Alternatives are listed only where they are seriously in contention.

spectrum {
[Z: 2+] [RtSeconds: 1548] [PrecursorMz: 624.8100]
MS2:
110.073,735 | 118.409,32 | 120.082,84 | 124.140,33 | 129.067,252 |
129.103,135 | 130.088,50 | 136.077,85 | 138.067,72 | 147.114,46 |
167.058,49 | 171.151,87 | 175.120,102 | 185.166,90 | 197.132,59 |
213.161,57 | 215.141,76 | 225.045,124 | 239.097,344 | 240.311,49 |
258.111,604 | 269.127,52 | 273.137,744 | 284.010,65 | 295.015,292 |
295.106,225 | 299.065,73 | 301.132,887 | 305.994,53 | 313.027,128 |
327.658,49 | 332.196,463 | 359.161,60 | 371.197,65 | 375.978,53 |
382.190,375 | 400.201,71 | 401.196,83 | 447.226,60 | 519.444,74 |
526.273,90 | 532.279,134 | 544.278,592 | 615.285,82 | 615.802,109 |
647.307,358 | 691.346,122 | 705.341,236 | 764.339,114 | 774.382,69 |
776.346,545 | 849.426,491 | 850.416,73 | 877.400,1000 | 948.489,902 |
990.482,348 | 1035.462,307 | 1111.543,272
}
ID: HYVGTFPDGQK
Match probability: 99%
PTMs: none | Error: +9.6 ppm | Matched intensity: 51% | Measured neutral mass: 1247.605 Da
What each peak is:
110.073,H immonium
120.082,F immonium
129.103,y1-H2O
130.088,y1-NH3
136.077,Y immonium
147.114,y1
273.137,a2
301.132,b2
332.196,y3
382.190,b3-H2O
400.201,b3
447.226,y4
544.278,y5
615.802,precursor-H2O 2+
691.346,y6
705.341,b6
774.382,y7-H2O
849.426,y8
948.489,y9
1111.543,y10

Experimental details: Species of origin: Homo sapiens. MS/MS fragmentation: HCD.